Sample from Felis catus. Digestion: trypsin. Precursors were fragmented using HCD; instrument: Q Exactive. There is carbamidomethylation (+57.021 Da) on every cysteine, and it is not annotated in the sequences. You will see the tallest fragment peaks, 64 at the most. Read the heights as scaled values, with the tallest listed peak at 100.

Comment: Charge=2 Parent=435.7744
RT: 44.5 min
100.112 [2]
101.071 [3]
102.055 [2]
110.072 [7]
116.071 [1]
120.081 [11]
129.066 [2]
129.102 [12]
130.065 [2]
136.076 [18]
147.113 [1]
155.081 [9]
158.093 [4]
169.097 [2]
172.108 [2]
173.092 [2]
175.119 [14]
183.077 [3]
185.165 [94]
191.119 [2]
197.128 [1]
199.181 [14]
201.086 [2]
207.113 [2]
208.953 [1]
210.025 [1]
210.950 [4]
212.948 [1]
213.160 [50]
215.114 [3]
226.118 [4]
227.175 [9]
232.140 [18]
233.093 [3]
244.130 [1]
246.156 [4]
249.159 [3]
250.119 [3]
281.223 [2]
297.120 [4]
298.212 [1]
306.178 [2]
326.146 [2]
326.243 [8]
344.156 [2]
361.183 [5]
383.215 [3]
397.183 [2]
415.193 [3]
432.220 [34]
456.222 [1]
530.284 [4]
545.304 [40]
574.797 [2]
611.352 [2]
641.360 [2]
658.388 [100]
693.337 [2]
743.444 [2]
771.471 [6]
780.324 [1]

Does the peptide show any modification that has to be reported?
Modifications to report: none.

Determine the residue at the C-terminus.
Arginine (R).

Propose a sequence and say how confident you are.
VILLAEGR [0.98]

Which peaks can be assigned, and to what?
ion	m/z
y6	658.388
a2	185.165
b2	213.160
y5	545.304
y4	432.220
y2	232.140
y1	175.119
internal IL-CO	199.181
internal IL	227.175
b3	326.243
y7	771.471
y3	361.183
y1-NH3	158.093
internal AE-H2O	183.077
y2-NH3	215.114
y4-NH3	415.193
internal AE-CO	173.092
internal AE	201.086
Imm-E	102.055
y6-NH3	641.360
y3-NH3	344.156
internal LLA	298.212